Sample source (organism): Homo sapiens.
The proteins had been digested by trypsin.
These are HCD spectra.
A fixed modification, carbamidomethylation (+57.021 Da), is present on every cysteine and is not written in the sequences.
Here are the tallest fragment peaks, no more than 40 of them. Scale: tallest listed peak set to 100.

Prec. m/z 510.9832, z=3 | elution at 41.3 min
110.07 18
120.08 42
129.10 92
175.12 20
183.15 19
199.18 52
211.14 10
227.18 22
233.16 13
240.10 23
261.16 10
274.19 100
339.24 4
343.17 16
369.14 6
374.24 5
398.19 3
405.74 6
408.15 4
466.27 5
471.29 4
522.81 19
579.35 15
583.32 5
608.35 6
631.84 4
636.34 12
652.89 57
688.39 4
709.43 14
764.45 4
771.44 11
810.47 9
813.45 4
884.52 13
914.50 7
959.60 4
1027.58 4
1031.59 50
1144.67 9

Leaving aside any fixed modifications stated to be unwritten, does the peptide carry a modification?
The answer is no.

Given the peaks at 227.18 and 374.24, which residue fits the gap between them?
The spacing comes out at 147.06. That corresponds to phenylalanine (F), residue mass 147.07.

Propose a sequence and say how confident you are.
LLFLLTALRTDVR
Match probability: 0.99

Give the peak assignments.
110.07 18 none
120.08 42 immonium F
129.10 92 none
175.12 20 y1
183.15 19 none
199.18 52 a2
211.14 10 none
227.18 22 b2
233.16 13 LF-CO internal
240.10 23 none
261.16 10 LF internal
274.19 100 y2
339.24 4 none
343.17 16 none
369.14 6 none
374.24 5 b3
398.19 3 none
405.74 6 none
408.15 4 none
466.27 5 y8 2+
471.29 4 none
522.81 19 y9 2+
579.35 15 y10 2+
583.32 5 none
608.35 6 none
631.84 4 none
636.34 12 none
652.89 57 y11 2+
688.39 4 none
709.43 14 y12 2+
764.45 4 none
771.44 11 none
810.47 9 none
813.45 4 y7-NH3
884.52 13 none
914.50 7 y8-NH3
959.60 4 none
1027.58 4 y9-NH3
1031.59 50 none
1144.67 9 none

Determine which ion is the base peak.
The peak at m/z 274.19 is the ion y2, which here means the last 2 residues (VR), charge 1+.